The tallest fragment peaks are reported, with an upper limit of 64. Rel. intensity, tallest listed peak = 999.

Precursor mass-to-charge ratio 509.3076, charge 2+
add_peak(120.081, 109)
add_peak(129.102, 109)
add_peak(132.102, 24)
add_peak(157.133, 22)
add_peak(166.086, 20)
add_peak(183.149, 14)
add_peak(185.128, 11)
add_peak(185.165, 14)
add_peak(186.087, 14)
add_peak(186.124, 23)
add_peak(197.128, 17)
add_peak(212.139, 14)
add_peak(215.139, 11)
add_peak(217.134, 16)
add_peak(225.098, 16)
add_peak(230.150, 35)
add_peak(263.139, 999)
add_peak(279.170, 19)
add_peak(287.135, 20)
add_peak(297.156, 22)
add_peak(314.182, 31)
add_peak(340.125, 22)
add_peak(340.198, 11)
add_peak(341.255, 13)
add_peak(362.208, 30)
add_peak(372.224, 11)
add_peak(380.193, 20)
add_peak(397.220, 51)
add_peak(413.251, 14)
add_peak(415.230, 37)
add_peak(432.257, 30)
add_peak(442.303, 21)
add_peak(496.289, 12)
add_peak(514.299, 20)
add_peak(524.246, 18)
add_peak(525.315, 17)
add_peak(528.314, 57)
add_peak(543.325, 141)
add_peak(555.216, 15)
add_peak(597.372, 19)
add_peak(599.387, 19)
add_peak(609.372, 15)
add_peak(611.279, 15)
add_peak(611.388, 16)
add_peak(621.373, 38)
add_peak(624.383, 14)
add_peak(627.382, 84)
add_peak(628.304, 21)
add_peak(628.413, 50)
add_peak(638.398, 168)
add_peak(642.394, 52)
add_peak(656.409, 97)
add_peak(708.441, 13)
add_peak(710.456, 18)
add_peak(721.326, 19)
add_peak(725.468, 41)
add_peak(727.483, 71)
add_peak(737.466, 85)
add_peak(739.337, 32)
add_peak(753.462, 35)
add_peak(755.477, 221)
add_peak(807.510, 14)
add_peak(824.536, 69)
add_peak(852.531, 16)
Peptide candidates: {"KGQTKIVPF": 0.99}
Elemental formula: C48H80N12O12 | Precursor mass error: -1.2 ppm | Matched intensity: 72% | Bond coverage: 7 of 8 | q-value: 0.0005 | Organism: Caenorhabditis elegans | Neutral mass: 1016.601 Da | Peptide ends: one end was not made by the enzyme | Order taken from the database: K1-G2
Fragment ions: 166.086 is y(1) +F, 263.139 is y(2) +P, 362.208 is y(3) +V, 186.124 is b(2) +KG, 314.182 is b(3) +Q, 415.230 is b(4) +T, 543.325 is b(5) +K, 656.409 is b(6) +I, 755.477 is b(7) +V, 852.531 is b(8) +P, 297.156 is b(3)-NH3, 397.220 is b(4)-H2O, 525.315 is b(5)-H2O, 638.398 is b(6)-H2O, 737.466 is b(7)-H2O, 628.413 is a(6), 727.483 is a(7), 824.536 is a(8), 186.087 is GQ internal, 197.128 is VP internal, 212.139 is TK-H2O internal, 230.150 is TK internal, 287.135 is GQT internal, 341.255 is KIV internal, 442.303 is TKIV internal, 120.081 is imm F

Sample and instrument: The sample is from Caenorhabditis elegans. The sample: strain: syp-4::ha(ie29); gfp::cosa-1(meIs8); genotype: HA-tagged SYP-4, GFP-tagged COSA-1; material: meiotic nuclei from germline; time: young adult (48 hours after L1); medium: peptone-enriched nematode growth medium with E. coli OP50; treatment: bait: anti-HA antibody (SYP-4::HA); extract: anti-HA immunoprecipitation, in-gel digestion. The proteins had been digested by chymotrypsin.